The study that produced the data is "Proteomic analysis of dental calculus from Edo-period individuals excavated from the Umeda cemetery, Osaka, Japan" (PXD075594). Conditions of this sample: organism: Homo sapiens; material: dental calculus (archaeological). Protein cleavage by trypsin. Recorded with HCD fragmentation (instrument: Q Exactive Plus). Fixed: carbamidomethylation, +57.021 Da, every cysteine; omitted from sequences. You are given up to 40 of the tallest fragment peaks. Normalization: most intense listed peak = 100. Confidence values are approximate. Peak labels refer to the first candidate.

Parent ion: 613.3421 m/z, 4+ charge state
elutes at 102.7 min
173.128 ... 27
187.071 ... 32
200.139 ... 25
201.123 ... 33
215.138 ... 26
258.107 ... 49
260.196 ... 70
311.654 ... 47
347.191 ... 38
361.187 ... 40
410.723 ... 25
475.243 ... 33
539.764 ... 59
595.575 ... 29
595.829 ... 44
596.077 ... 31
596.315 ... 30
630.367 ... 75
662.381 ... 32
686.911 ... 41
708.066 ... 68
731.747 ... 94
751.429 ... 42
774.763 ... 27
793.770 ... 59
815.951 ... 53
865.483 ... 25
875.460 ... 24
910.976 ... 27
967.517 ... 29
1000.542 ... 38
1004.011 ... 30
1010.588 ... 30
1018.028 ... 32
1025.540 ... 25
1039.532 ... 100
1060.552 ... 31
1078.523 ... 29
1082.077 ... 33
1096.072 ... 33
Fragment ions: 260.20 y2; 630.37 y12++; 686.91 y13++; 751.43 y14++; 815.95 y15++; 865.48 y16++; 662.38 y18+++; 708.07 y19+++; 731.75 y20+++; 774.76 y21+++; 793.77 y22+++; 595.58 y22++++; 258.11 b3; 311.65 b6++; 361.19 b7++; 410.72 b8++; 475.24 b9++; 1078.52 b10; 539.76 b10++; 1039.53 b20++; 1096.07 b21++; 187.07 GE internal; 215.14 IT internal; 595.83 y22++++ iso1; 596.08 y22++++ iso2
Peptide: AGEAHRVVEEITAVREATTGLLK [very strong]
Modifications: none
Molecular formula: C105H180N32O35
Cleavages seen: 13 of 22
Order taken from the database: T12-G20, L22-K23